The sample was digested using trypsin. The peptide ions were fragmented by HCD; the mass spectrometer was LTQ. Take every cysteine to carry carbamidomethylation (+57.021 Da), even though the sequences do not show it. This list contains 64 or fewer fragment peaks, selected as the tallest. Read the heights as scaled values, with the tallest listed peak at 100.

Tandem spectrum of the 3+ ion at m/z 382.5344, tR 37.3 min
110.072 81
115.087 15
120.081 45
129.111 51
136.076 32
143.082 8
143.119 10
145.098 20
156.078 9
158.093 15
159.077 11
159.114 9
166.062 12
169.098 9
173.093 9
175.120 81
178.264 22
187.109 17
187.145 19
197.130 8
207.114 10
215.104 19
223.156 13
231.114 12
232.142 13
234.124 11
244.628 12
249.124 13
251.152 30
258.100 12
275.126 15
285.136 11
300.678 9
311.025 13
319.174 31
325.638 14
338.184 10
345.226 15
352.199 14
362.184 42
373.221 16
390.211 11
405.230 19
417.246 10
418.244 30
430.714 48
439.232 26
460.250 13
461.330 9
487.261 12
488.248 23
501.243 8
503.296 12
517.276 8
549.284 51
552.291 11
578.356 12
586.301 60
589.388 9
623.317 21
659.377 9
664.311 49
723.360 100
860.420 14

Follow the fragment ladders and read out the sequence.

The precursor is at m/z 382.5344, its charge is 3+, and its neutral mass is 1144.581 Da.

The y ladder begins at 19.018 (water plus a proton) and is read from the C-terminus:
y1 175.120: +156.102 = R
y2 338.184: +163.064 = Y
y3 439.232: +101.048 = T
y4 586.301: +147.069 = F
y5 723.360: +137.059 = H
y6 860.420: +137.060 = H
The whole peptide (MH+) lies 285.17 above the last y ion, matching a stretch that the mass alone does not identify

Result: {285.17}HHFTYR, incomplete where a mass is shown.

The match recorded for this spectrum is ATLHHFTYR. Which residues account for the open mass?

ATL accounts for the 285.17 gap (calc. 285.169).
The peptide's calculated mass is 1144.578 Da.

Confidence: confident, 99%
Interpreted peaks:
ion	m/z
immonium H	110.07
immonium F	120.08
immonium Y	136.08
a2	145.10
y1-NH3	158.09
b2	173.09
y1	175.12
int(LH-CO)	223.16
int(FT-H2O)	231.11
int(FT)	249.12
int(LH)	251.15
int(HH)	275.13
int(HF)	285.14
y2	338.18
int(TLH)	352.20
y5 2+	362.18
b4-H2O	405.23
y6 2+	430.71
y3	439.23
y7 2+	487.26
y4	586.30
y5	723.36
y6	860.42
Apparently also in the isolation window: VDMVGSR, 2+, precursor 382.19. Ions: b2 215.10, y3 319.17, y4 418.24, y5 549.28, y6 664.31